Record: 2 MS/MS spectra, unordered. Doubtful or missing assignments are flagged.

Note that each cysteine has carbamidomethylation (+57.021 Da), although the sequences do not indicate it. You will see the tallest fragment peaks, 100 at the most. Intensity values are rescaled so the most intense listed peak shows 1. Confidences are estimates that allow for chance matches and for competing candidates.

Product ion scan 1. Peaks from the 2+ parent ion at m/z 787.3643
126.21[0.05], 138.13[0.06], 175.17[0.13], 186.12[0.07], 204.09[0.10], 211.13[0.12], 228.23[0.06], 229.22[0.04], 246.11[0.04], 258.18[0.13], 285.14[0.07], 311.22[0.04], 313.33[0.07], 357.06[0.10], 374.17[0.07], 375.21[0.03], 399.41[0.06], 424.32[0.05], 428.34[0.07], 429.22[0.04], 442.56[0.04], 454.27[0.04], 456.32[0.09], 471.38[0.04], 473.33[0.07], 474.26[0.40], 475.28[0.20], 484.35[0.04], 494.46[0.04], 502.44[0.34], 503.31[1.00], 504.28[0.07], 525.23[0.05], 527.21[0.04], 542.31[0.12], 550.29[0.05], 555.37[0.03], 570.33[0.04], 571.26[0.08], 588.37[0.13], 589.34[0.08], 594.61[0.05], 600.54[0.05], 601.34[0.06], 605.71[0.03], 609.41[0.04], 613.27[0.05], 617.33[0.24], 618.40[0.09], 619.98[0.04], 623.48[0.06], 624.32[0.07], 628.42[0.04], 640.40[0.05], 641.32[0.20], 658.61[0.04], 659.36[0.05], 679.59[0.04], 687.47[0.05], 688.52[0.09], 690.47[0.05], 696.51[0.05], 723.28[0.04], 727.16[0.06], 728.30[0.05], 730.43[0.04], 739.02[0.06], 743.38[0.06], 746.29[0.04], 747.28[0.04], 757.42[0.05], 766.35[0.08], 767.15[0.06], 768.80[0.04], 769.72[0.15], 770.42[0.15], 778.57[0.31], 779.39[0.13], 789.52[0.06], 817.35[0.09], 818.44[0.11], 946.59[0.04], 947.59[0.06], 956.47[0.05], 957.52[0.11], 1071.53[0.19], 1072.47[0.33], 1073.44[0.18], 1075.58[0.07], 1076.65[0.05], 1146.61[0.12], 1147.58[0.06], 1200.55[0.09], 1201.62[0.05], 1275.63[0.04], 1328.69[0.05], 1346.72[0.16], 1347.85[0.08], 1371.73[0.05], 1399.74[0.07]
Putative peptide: ARAEAQ(deam)EAEDQQAR
Conf.: 0.85
Lower-ranked matches: ARAEAQEAEDQ(deam)QAR 0.10
Protein match: ProSAAS (PCSK1N, Q9UHG2); Organism: Homo sapiens
Assigned peaks for the leading candidate: y4 = 502.44, b10 = 1072.47, precursor-H2O++ = 778.57, y5 = 617.33, b10 M+1 = 1073.44, y12 = 1346.72, y1 = 175.17, y10 = 1146.61, b2-NH3 = 211.13, b9 = 957.52, y7 = 817.35, b11 = 1200.55, y5 M+1 = 618.40, y12 M+1 = 1347.85, b4 = 428.34, b13 = 1399.74, y9 = 1075.58, y10 M+1 = 1147.58, b7 = 757.42, b11 M+1 = 1201.62, y9 M+1 = 1076.65, y4-H2O = 484.35, y11 = 1275.63, b6 = 628.42, a5 = 471.38, y8 = 946.59

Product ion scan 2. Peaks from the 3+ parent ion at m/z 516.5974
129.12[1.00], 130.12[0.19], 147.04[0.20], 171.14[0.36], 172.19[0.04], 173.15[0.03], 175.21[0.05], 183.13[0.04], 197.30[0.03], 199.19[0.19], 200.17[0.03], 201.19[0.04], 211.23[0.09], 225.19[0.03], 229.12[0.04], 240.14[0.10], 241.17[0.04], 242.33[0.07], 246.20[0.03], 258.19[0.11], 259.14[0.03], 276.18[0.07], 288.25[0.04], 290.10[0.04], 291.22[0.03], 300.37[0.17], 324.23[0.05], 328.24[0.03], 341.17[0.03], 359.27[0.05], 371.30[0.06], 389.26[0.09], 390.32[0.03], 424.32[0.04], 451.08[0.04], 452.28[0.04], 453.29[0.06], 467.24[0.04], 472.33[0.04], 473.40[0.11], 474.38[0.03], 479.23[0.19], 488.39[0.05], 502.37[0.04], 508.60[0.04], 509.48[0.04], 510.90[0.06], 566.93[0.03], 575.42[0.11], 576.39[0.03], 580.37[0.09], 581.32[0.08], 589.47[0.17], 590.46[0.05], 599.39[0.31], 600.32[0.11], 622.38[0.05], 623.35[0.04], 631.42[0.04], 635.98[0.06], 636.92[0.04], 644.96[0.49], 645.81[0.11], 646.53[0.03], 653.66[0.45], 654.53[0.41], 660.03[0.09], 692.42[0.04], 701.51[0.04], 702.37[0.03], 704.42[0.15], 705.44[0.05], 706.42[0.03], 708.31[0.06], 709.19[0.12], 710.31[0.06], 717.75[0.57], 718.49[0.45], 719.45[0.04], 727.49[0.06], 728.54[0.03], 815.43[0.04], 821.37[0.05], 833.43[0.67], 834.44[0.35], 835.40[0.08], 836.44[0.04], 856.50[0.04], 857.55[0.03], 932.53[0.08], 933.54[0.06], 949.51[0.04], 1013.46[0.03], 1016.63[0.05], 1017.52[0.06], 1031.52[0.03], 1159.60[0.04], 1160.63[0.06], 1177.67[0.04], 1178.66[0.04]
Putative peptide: EKAQAAQSESELQ(deam)K
Conf.: 0.45
Lower-ranked matches: EKAQAAQSESELQK isolated at M+1 0.10
Assigned peaks for the leading candidate: y1-H2O = 129.12, b6 = 599.39, y1 = 147.04, b6++ = 300.37, b6 M+1 = 600.32, b2 = 258.19, b2-H2O = 240.14, y3 = 389.26, b11++ = 580.37, y8-NH3 = 932.53, y2 = 276.18, b7 = 727.49, y8-NH3 M+1 = 933.54, y7 = 821.37, y8 = 949.51, b11 = 1159.60, y3 M+1 = 390.32, b7 M+1 = 728.54

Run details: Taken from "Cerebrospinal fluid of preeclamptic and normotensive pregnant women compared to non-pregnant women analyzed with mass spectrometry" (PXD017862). The sample material stems from Homo sapiens. The study asks whether pregnancy-related proteins in cerebrospinal fluid are associated with preeclampsia. CSF collected at spinal anesthesia from preeclamptic women, normotensive pregnant women and non-pregnant women was compared by label-free proteomics. CSF (1 mL) taken before anesthetic administration, centrifuged within one hour, stored at -80 °C; label-free LC-MS/MS on an Orbitrap Fusion Lumos. The peptides result from digestion with trypsin. Instrument of acquisition: Orbitrap Fusion Lumos. The fragment scans are low resolution (about ±0.5 m/z).